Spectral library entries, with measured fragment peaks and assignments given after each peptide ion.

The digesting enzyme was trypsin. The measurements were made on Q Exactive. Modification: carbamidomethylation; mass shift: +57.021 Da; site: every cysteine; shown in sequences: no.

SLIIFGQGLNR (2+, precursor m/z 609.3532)
157.133	31	?
159.075	7	?
159.090	8	?
167.081	6	?
173.127	52	a2
175.118	31	y1
183.111	9	b2-18
185.127	41	?
197.128	12	?
199.179	20	int. LI-28
201.086	10	?
201.122	79	b2
212.102	41	?
215.138	16	?
227.174	10	int. LI
228.133	7	int. LN
229.117	7	?
230.111	16	?
233.164	12	int. IF-28
240.096	8	?
244.164	28	?
249.158	6	?
261.158	11	int. IF
269.184	9	?
272.133	7	y2-17
288.200	13	?
289.159	6	y2
290.148	6	?
314.205	52	b3
340.149	6	?
355.195	14	?
386.238	13	?
403.232	6	?
442.232	7	?
459.265	13	y4
525.265	7	?
562.267	8	?
587.323	6	y5
625.309	7	?
626.311	14	?
627.313	21	y6-17
644.343	63	y6
656.395	7	?
675.357	11	?
702.273	8	?
711.339	10	?
727.431	12	?
729.413	6	?
773.380	15	?
774.381	29	y7-17
791.412	100	y7
825.392	9	?
874.499	20	?
888.320	17	?
888.471	7	?
902.433	15	?
903.448	9	?
904.496	65	y8
922.440	49	?
1017.575	19	y9
1031.473	16	?
1035.517	9	?
1102.513	16	?
1106.550	6	?
P(correct): 99%

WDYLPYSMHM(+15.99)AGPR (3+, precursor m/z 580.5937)
159.091	100	imm(W)
169.132	19	?
170.059	67	?
173.127	22	?
175.118	52	y1
187.142	15	?
197.127	18	?
199.179	19	?
201.122	38	?
202.085	20	?
213.086	27	?
215.137	15	?
233.127	64	?
235.143	15	?
245.126	15	?
249.158	65	?
251.101	44	?
261.122	33	?
261.155	29	?
277.153	21	?
279.095	37	?
285.085	72	?
288.132	15	?
288.201	21	?
296.196	17	?
302.112	70	b2
329.190	18	y3
348.151	27	int. PYS
374.237	19	?
400.226	26	y4
411.200	15	?
420.153	28	?
448.148	21	?
465.174	23	b3
483.265	25	y5-64
522.265	18	?
533.237	15	?
534.301	59	?
547.263	18	y5
547.744	16	?
549.757	29	?
605.332	14	?
619.353	67	?
621.331	36	?
663.342	32	?
676.377	16	?
684.320	25	y6
700.365	16	?
734.381	66	?
747.359	26	?
751.373	16	?
777.420	55	?
838.388	43	y8-64
846.427	19	?
847.458	55	?
902.392	33	y8
924.403	19	?
948.477	15	?
963.404	18	?
1001.457	20	y9-64
1065.454	17	y9
1098.508	40	y10-64
1136.559	18	?
1162.511	25	y10
P(correct): 99%

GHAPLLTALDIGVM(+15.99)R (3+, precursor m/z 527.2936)
157.132	11	int. AL-28
159.091	5	?
173.091	9	int. TA
173.127	5	?
175.118	32	y1
183.148	5	int. PL-28
185.127	11	int. AL
185.164	5	?
187.143	5	int. LT-28
195.087	31	b2
197.127	9	int. LT-18
201.122	27	int. LD-28
203.101	6	?
211.142	11	int. PL
213.085	5	?
215.138	10	int. LT
229.118	18	int. LD
231.097	5	?
241.127	9	?
248.112	5	b3-18
249.158	41	?
266.123	46	b3
277.153	15	?
282.181	4	int. APL
300.154	5	int. ALD
305.127	4	y2-17
314.132	8	?
322.151	4	y2
332.144	4	?
334.185	5	?
336.692	13	b7-18(2+)
357.221	5	y3-64
358.216	10	?
401.201	5	int. TALD
407.262	5	?
414.190	4	?
414.243	100	y4-64
421.219	14	y3
448.270	7	?
476.260	34	b5
478.241	84	y4
517.306	5	?
559.294	10	?
589.342	26	b6
591.323	43	y5
630.336	12	?
642.353	84	y6-64
646.350	15	?
662.384	4	?
672.378	33	b7-18
690.391	20	b7
706.350	65	y6
743.421	20	b8-18
755.435	26	y7-64
759.432	32	?
761.425	35	b8
819.436	14	y7
826.473	10	y8-64
858.500	6	?
890.474	5	y8
959.550	11	?
989.534	13	b10
1088.598	4	?
1189.635	4	?
P(correct): 99%